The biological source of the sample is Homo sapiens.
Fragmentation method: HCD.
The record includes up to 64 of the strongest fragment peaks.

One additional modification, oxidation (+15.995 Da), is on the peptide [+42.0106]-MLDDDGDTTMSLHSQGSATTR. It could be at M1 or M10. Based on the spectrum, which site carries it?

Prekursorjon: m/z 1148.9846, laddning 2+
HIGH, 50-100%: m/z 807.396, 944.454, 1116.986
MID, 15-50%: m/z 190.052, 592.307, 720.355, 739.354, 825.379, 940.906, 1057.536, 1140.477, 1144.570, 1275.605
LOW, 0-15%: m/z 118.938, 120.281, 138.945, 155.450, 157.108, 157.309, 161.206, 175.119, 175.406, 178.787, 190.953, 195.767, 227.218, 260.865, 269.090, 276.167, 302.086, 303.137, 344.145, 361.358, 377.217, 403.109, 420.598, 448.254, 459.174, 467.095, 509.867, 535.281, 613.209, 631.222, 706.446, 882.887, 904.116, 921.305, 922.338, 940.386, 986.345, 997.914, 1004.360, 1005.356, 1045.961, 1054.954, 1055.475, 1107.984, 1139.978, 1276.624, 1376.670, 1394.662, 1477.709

[+42.0106]-M[+15.9949]LDDDGDTTMSLHSQGSATTR, with M1 as the site. Agreement with b1 at 190.052, y14²⁺ at 739.354 and y16²⁺ at 825.379 is found for M1 but not for M10.

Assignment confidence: near certain, 99%
Ion assignments: 175.119 y1, 276.167 y2, 377.217 y3, 448.254 y4, 535.281 y5, 592.307 y6, 720.355 y7, 807.396 y8, 944.454 y9, 1057.536 y10, 1144.570 y11, 1275.605 y12, 1376.670 y13, 1477.709 y14, 739.354 y14²⁺, 825.379 y16²⁺, 882.887 y17²⁺, 997.914 y19²⁺, 190.052 b1, 303.137 b2, 921.305 b8, 157.108 y1-H2O, 1045.961 y20-NH3²⁺, 1004.360 b9-H2O, 1116.986 prec-CH4SO²⁺, 1139.978 prec-H2O²⁺, 1140.477 prec-NH3²⁺, 344.145 internal LDD, 403.109 internal DDDG, 459.174 internal LDDD